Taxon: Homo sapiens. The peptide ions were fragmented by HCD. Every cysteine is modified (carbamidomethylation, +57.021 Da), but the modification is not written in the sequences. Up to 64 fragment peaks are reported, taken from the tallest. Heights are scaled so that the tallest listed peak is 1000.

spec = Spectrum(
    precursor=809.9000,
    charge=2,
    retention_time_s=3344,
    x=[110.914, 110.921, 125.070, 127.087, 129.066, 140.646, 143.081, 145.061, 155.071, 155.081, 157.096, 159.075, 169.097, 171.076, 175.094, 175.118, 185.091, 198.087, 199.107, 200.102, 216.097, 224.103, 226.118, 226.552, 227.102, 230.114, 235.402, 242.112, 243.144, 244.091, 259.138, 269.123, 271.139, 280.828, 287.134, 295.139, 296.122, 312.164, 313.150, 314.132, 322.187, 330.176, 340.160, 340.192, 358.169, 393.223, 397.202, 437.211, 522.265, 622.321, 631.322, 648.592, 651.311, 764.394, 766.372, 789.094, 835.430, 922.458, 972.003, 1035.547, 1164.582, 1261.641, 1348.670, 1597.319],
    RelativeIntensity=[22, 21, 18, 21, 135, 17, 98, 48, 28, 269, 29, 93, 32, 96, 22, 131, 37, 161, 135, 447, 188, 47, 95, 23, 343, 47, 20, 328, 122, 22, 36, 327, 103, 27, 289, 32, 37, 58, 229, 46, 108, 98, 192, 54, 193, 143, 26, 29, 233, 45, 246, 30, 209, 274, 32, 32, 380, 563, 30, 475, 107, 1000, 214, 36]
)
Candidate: GAAASPELSALEEAFR
Confidence in the match: strong, 90%
Modified residues: none | Molecular formula: C70H111N19O25 | Calculated mass: 1617.7999 Da | Share of listed intensity explained: 70% | Cleavages seen: 14 of 15 | Protein: Tubulin polymerization-promoting protein (TPPP, O94811) | Organism: Homo sapiens | Stretches of unproven order: G1-A2
Annotation: 175.118 [y1 +R]; 322.187 [y2 +F]; 393.223 [y3 +A]; 522.265 [y4 +E]; 651.311 [y5 +E]; 764.394 [y6 +L]; 835.430 [y7 +A]; 922.458 [y8 +S]; 1035.547 [y9 +L]; 1164.582 [y10 +E]; 1261.641 [y11 +P]; 631.322 [y11^2+]; 1348.670 [y12 +S]; 129.066 [b2 +GA]; 200.102 [b3 +A]; 271.139 [b4 +A]; 358.169 [b5 +S]; 622.321 [y11-H2O^2+]; 340.160 [b5-H2O]; 437.211 [b6-H2O]; 766.372 [b9-H2O]; 243.144 [a4]; 330.176 [a5]; 143.081 [internal AA]; 157.096 [internal SP-CO]; 159.075 [internal AS]; 185.091 [internal SP]; 199.107 [internal PE-CO]; 227.102 [internal PE]; 230.114 [internal AAS]; 296.122 [internal SPE-H2O]; 314.132 [internal SPE]